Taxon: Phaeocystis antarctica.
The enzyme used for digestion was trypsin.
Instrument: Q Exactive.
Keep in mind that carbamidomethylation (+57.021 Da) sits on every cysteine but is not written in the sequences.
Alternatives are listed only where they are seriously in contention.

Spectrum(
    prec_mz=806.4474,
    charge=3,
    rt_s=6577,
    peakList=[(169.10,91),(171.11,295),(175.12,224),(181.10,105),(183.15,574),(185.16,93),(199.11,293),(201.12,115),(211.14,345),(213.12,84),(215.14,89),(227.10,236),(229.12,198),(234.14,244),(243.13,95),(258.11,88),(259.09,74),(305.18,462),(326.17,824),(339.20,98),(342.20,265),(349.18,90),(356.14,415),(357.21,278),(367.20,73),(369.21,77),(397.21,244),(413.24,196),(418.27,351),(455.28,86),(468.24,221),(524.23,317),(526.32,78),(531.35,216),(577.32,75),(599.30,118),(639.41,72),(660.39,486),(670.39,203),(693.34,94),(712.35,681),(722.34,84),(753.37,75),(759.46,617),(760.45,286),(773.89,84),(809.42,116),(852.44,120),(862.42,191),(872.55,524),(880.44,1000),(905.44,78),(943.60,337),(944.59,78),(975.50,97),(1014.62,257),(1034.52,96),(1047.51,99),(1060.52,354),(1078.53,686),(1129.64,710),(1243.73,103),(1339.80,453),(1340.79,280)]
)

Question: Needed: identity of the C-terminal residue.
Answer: Lysine (K)

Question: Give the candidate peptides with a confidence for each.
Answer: KVEPEEPAPTPLDAALVEIIASK - 99%

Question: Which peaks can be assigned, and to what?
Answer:
int PA 169.10
int PT-CO 171.11
int PT-H2O 181.10
int PT 199.11
y4-NH3++ 201.12
b2-NH3 211.14
int EI-CO 215.14
int EP 227.10
int VE 229.12
y2 234.14
int EI 243.13
int DAA 258.11
int EE 259.09
y3 305.18
int VEP 326.17
b3-H2O 339.20
int LVE 342.20
int EPE 356.14
b3 357.21
int PAPT 367.20
int PLDA 397.21
int ALVE 413.24
y4 418.27
int LVEI 455.28
int PLDAA 468.24
int PEEPA 524.23
y5 531.35
y6 660.39
y13++ 670.39
b13-H2O++ 693.34
b6 712.35
y7 759.46
y15-H2O++ 760.45
a8 852.44
b8-H2O 862.42
y8 872.55
b8 880.44
y9 943.60
y10 1014.62
b10-H2O 1060.52
b10 1078.53
y11 1129.64
y13 1339.80